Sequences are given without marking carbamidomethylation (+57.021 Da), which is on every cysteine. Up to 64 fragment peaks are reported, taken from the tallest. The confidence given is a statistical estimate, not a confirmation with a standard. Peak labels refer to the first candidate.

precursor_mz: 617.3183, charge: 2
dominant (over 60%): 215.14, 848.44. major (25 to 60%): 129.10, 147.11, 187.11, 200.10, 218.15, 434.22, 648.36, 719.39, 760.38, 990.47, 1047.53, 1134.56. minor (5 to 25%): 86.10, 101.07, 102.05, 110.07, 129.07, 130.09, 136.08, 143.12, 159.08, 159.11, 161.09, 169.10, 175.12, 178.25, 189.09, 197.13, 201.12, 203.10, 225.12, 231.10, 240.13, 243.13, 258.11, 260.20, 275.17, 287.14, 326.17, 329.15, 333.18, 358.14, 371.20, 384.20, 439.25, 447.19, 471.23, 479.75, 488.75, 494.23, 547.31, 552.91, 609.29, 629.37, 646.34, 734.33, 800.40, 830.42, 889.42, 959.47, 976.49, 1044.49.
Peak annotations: y_1 +K = 147.11, y_2 +A = 218.15, y_3 +D = 333.18, y_4 +T = 434.22, y_5 +I = 547.31, y_6 +T = 648.36, y_7 +A = 719.39, y_8 +E = 848.44, y_9 +Q = 976.49, y_9 2+ = 488.75, y_10 +A = 1047.53, y_11 +S = 1134.56, b_2 +VS = 187.11, y_1-H2O = 129.10, y_1-NH3 = 130.09, y_2-NH3 = 201.12, y_8-H2O = 830.42, y_9-NH3 = 959.47, y_9-H2O 2+ = 479.75, b_2-H2O = 169.10, b_3-H2O = 240.13, a_2 = 159.11, internal-SA = 159.08, internal-TI-H2O = 197.13, internal-AQ = 200.10, internal-TI = 215.14, internal-QE = 258.11, internal-SAQ = 287.14, internal-AQE = 329.15, immonium L/I = 86.10, immonium Q = 101.07, immonium E = 102.05
Sequence: VSAQEATITDAK
Posterior probability: 99%
Modified residues: none; Calculated mass: 1232.6248 Da; Mass error: -2.3 ppm; Backbone bonds with an ion: 11 of 11; Neutral mass: 1232.622 Da; Residues the ladder does not order: none

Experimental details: Organism of origin: Prevotella intermedia ATCC 25611 = DSM 20706. The sample: strain: ATCC 25611. Proteins were digested with trypsin. These spectra were measured on Orbitrap Fusion Lumos.